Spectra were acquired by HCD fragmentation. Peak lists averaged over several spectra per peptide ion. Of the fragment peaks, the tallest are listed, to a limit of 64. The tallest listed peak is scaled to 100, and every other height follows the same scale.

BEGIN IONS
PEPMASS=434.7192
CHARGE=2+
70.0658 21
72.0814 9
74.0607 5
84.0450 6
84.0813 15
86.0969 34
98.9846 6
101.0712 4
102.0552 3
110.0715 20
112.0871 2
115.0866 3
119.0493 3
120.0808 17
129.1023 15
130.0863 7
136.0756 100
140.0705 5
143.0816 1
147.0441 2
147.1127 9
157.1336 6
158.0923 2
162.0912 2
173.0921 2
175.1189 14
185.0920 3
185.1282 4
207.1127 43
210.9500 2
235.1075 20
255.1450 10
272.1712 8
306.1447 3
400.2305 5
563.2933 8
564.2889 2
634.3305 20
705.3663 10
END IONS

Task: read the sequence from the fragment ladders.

Precursor at m/z 434.7192 and 2+, hence neutral mass 867.424 Da.

Beginning at water plus a proton (19.018), read the y ions from the C-terminus:
y1 175.1189: +156.1011 = R
y2 272.1712: +97.0523 = P
y3 400.2305: +128.0593 = Q
y4 563.2933: +163.0628 = Y
y5 634.3305: +71.0372 = A
y6 705.3663: +71.0358 = A
Between the last y ion and the whole peptide (MH+): 163.06 = Y

Reading from the N-terminal end, the b series starts at a proton (1.007):
b2 235.1075: +234.1002 = a gap consistent with A + Y, or F + S, or H + P
b3 306.1447: +71.0372 = A

The peptide YAAYQPR is the match, with a theoretical mass of 867.424 Da.

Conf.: very strong, 99%
Peaks accounted for:
70.0658 → immonium P
84.0450 → immonium Q-17
101.0712 → immonium Q
112.0871 → immonium R-17
115.0866 → int. AA-28
136.0756 → immonium Y
143.0816 → int. AA
158.0923 → y1-17
175.1189 → y1
207.1127 → a2
235.1075 → b2
255.1450 → y2-17
272.1712 → y2
306.1447 → b3
400.2305 → y3
563.2933 → y4
564.2889 → y4 isotope
634.3305 → y5
705.3663 → y6